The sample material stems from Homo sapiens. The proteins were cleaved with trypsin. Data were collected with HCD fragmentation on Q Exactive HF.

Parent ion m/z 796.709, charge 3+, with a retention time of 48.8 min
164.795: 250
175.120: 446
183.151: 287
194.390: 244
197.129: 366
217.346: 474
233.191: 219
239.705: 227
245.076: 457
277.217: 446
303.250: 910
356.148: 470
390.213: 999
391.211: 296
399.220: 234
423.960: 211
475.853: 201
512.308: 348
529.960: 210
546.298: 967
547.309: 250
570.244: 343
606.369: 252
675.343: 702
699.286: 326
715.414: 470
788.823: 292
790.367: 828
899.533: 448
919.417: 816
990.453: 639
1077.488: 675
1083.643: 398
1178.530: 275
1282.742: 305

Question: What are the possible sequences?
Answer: LTSPLPEEVDETSAEDEGVSQR, probability 0.99

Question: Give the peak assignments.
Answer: 175.120 = y1; 197.129 = b2-H2O; 245.076 = int(DE); 356.148 = int(PEE); 390.213 = y3; 399.220 = b4; 512.308 = b5; 546.298 = y5; 570.244 = int(PEEVD); 675.343 = y6; 699.286 = int(PEEVDE); 790.367 = y7; 919.417 = y8; 990.453 = y9; 1077.488 = y10; 1178.530 = y11